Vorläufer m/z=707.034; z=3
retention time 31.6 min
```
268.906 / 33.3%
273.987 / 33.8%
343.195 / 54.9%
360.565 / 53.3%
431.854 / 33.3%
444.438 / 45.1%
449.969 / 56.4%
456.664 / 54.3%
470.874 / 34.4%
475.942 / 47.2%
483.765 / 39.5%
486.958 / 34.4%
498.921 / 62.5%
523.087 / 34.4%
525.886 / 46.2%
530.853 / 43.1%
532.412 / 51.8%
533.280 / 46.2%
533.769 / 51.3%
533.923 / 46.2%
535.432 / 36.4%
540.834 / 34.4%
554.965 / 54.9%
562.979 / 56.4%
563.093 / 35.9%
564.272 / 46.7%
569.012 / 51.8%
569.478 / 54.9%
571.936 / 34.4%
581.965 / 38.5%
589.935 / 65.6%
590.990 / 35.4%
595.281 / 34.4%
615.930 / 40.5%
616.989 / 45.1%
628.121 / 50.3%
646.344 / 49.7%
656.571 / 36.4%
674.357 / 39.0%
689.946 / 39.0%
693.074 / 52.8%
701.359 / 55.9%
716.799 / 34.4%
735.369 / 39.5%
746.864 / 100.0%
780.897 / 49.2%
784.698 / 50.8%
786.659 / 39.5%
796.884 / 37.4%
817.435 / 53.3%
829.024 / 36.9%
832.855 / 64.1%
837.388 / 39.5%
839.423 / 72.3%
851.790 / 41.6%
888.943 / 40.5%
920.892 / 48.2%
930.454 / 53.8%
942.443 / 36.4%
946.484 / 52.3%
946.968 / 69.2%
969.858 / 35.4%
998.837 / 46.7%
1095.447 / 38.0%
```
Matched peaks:
- 839.423: y15²⁺
- 701.359: p-NH3³⁺
- 343.195: b3
- 930.454: b17²⁺
- 533.280: y9²⁺
- 888.943: y16²⁺
- 674.357: b13²⁺
Interpretation: KVDVSVPDVDVHGPDWNLK
Conf.: tentative
Neutral mass: 2118.080 Da

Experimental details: Source species: Mus musculus. Sample details: material: plasma; extract: endogenous peptide extract. No protease was used to prepare these peptides. Measurements were performed with timsTOF HT as the instrument.